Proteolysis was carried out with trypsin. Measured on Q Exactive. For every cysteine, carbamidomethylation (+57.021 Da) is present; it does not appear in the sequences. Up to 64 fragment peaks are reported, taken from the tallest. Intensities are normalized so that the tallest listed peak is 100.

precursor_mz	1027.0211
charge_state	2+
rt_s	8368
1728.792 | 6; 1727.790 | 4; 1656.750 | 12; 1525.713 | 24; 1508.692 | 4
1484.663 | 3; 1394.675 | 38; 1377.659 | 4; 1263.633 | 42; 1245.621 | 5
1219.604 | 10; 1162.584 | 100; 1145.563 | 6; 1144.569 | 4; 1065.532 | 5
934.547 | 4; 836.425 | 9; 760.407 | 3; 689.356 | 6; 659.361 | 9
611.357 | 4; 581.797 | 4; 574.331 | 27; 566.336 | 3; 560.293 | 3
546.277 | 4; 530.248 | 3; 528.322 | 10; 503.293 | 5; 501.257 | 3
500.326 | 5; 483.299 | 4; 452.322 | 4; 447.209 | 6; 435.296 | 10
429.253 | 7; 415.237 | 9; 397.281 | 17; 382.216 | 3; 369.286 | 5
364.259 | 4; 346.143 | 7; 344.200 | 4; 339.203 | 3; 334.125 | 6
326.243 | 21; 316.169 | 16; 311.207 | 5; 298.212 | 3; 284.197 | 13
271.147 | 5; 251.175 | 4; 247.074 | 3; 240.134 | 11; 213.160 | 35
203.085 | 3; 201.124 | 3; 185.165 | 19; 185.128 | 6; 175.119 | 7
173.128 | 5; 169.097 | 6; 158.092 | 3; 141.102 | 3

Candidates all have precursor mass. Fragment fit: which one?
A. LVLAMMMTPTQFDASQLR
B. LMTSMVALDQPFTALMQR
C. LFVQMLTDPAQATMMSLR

Choice A (LVLAMMMTPTQFDASQLR).

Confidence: near certain, 99%
Assigned peaks: 1162.58 y10, 1263.63 y11, 1394.68 y12, 213.16 b2, 574.33 y5, 1525.71 y13, 326.24 b3, 185.17 a2, 397.28 b4, 316.17 LAM internal, 284.20 VLA internal, 1656.75 y14, 528.32 b5, 659.36 b6, 415.24 VLAM internal, 836.43 y7, 175.12 y1, 447.21 LAMM internal, 1728.79 y15 M+1, 334.13 AMM internal, 689.36 y6, 1145.56 y10-NH3, 185.13 LA internal, 500.33 a5, 503.29 y4, 1065.53 y9, 369.29 a4, 1245.62 y11-H2O, 1144.57 y10-H2O, 1508.69 y13-NH3, 1727.79 y15, 581.80 y10++, 203.09 AM internal, 158.09 y1-NH3